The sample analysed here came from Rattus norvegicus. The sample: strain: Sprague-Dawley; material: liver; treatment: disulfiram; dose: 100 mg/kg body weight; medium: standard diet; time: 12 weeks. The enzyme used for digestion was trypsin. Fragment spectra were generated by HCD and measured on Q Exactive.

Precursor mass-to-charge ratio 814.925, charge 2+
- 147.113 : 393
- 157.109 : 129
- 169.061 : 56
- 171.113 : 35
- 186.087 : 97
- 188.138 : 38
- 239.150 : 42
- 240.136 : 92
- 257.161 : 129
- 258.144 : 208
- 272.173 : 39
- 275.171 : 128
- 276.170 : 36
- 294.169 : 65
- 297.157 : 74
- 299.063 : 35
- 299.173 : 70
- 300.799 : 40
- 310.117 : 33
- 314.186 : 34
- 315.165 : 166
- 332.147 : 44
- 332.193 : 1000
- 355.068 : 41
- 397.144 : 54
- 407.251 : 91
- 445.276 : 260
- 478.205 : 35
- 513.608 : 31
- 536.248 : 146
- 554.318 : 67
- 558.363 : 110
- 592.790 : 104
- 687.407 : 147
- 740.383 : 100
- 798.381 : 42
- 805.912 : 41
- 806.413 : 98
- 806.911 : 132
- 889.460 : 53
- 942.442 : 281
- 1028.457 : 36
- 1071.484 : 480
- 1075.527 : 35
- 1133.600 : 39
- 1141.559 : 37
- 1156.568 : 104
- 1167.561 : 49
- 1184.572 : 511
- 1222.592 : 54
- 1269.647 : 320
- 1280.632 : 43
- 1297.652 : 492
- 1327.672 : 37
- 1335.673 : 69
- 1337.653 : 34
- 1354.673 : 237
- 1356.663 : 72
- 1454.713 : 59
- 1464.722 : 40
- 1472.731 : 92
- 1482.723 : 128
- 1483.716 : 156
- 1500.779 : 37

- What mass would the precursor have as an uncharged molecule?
  First m/z − 1.00728, then × 2: 1627.835 Da.

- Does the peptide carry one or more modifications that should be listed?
  No modification to report.

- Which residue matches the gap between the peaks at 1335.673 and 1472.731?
  Subtraction gives 137.058, which matches the residue mass of histidine (H) (137.059).

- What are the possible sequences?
  RHIFGESDELIGQK
Match probability: 0.99

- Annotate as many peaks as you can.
  - y1, 147.113
- int. IG, 171.113
- int. GQ, 186.087
- y2-H2O, 257.161
- y2-NH3, 258.144
- y2, 275.171
- b2, 294.169
- int. IGQ, 299.173
- y3-NH3, 315.165
- y3, 332.193
- b3, 407.251
- y4, 445.276
- b9(2+), 536.248
- b4, 554.318
- y5, 558.363
- b10(2+), 592.790
- y6, 687.407
- b6, 740.383
- prec-H2O(2+), 805.912
- prec-NH3(2+), 806.413
- prec-NH3(2+) M+1, 806.911
- y8, 889.460
- b8, 942.442
- b9, 1071.484
- y10, 1075.527
- a10, 1156.568
- b10, 1184.572
- y11, 1222.592
- b11-NH3, 1280.632
- b11, 1297.652
- y12, 1335.673
- b12-NH3, 1337.653
- b12, 1354.673
- y13-H2O, 1454.713
- b13-H2O, 1464.722
- y13, 1472.731
- b13, 1482.723
- b13 M+1, 1483.716

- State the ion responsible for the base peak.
  m/z 332.193 represents y3, namely the last 3 residues (GQK), charge 1+.